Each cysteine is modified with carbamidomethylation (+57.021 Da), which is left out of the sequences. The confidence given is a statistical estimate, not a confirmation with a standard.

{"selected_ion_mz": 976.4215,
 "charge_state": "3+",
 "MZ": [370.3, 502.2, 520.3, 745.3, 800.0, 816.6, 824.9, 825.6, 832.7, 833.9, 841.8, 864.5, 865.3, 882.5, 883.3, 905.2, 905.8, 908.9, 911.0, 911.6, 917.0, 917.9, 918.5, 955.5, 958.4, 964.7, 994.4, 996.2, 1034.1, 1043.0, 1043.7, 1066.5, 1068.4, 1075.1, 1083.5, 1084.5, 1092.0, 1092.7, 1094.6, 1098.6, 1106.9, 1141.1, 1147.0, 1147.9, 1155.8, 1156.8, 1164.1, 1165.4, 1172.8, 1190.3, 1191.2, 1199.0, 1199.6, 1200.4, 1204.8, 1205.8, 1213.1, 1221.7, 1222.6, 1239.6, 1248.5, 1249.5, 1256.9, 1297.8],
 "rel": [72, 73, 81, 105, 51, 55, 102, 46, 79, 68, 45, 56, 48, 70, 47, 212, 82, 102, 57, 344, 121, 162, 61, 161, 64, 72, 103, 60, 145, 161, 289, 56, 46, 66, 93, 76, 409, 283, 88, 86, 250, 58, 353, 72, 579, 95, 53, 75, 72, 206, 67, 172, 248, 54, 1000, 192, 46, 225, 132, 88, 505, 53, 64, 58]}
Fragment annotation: 502.2 b(5)-H2O; 520.3 b(5); 745.3 b(7); 905.2 y(8)-H2O; 917.9 b(19)++; 1043.0 y(23)-H3PO4++; 1043.7 y(22)++; 1083.5 b(11); 1084.5 b(11) M+1; 1092.0 y(23)++; 1094.6 y(11); 1147.0 y(24)-H2O++; 1155.8 y(25)-H3PO4++ or y(24)++; 1165.4 y(12); 1172.8 b(26)-H3PO4++; 1199.0 y(26)-H3PO4++; 1204.8 y(25)++; 1221.7 b(26)++; 1297.8 y(27)++
Proposed sequence: FGEVSPQPGALPHVGM(ox)AAAGGGGS(ph)NVS(ph)SGR
Confidence: long shot
Not ruled out: FGEVSPQPGALPHVGM(ox)AAAGGGGS(ph)NVSS(ph)GR - long shot; FGEVSPQPGALPHVGM(ox)AAAGGGGSNVS(ph)S(ph)GR - long shot
Positional isomers that this scan does not fully resolve.

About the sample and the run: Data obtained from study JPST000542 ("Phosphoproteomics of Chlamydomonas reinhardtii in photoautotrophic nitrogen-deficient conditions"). Recorded for this sample: organism: Chlamydomonas reinhardtii; material: cells; genotype: wild type; medium: photoautotrophic, nitrogen-deficient, air with 5% CO2. The proteins were cleaved with trypsin. Instrument = LTQ Orbitrap. Fragment tolerance: 0.5 m/z.